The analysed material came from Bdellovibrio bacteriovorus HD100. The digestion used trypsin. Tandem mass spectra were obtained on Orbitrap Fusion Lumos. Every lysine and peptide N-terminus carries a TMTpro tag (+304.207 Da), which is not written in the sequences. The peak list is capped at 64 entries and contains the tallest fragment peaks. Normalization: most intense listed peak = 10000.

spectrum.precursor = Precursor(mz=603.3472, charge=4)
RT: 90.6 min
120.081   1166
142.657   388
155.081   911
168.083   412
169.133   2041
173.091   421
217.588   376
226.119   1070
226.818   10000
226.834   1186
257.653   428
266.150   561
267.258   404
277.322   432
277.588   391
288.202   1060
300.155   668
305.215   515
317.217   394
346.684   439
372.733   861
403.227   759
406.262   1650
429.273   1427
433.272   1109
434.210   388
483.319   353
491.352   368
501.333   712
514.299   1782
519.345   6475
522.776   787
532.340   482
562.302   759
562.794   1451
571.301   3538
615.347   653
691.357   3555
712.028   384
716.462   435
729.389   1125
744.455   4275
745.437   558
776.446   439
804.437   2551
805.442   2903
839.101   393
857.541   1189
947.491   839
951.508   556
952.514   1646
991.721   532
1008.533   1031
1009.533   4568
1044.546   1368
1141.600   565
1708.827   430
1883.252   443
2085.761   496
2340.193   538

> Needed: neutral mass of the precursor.
A neutral mass of 2409.360 Da follows from (m/z − 1.00728) × 4.

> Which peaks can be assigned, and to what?
imm. F (120.081), y4++ (257.653), internal-PPA (266.150), y2 (288.202), internal-LEG (300.155), cleaved tag (305.215), b1 (406.262), a2 (491.352), b2-H2O (501.333), y4 (514.299), b2 (519.345), y9++ (522.776), y10-H2O++ (562.302), y10-NH3++ (562.794), y10++ (571.301), y5 (615.347), a4 (716.462), y6 (729.389), b4 (744.455), b5 (857.541), y8 (947.491), y9 (1044.546), y10 (1141.600)

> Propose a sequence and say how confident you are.
TIPQLLEGLPPAFNTPEIR, probability 0.99

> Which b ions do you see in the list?
b1, b2, b4 and b5.